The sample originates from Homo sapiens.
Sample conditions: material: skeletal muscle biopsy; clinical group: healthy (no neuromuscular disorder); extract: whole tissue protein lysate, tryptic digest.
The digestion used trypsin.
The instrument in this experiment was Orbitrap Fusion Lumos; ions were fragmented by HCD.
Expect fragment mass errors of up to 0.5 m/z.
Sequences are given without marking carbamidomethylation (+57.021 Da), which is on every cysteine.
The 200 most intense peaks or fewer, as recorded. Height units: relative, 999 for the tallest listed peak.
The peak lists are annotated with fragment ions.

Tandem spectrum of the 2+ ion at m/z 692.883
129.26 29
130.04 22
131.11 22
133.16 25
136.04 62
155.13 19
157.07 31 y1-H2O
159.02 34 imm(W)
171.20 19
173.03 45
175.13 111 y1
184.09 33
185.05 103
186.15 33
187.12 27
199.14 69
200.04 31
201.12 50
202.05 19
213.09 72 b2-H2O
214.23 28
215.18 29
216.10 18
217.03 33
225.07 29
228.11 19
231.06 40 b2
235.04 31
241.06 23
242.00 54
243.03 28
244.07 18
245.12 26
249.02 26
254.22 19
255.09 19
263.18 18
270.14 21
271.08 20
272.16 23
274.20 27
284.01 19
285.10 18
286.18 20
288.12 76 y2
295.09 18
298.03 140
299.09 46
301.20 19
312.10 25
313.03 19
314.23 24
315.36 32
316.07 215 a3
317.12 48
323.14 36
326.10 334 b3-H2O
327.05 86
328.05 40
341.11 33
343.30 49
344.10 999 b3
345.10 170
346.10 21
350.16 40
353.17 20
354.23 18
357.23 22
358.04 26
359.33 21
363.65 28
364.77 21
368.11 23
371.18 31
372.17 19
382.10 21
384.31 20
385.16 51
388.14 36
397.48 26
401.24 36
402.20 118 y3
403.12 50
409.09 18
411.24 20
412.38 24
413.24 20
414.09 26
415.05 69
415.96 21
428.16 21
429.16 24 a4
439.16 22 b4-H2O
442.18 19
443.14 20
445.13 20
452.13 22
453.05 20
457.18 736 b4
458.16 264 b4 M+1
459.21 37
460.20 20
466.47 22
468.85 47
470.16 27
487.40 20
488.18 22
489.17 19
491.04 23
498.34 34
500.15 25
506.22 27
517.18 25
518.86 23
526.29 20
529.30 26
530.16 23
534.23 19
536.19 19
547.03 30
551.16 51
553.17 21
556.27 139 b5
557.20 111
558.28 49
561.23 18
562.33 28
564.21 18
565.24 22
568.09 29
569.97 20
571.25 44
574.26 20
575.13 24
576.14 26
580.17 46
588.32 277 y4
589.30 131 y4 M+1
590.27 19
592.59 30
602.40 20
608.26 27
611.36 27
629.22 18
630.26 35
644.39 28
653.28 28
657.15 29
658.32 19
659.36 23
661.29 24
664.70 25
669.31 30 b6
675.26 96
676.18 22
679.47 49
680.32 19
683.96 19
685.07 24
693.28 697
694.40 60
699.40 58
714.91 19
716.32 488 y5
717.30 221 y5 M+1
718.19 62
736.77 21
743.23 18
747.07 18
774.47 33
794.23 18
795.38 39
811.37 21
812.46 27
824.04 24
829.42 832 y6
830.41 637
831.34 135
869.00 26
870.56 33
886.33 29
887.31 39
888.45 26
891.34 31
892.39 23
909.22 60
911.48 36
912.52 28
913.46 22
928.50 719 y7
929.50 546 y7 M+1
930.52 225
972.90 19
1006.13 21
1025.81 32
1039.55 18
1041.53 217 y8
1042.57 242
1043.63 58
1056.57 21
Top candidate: (fo)-DSLLVIQWNIR - 85%
Molecular formula: C63H101N17O18; Bonds covered: 9 of 10; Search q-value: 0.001; Species: Homo sapiens; Observed mass: 1383.751 Da; Order not fixed by the main ion series: D1-S2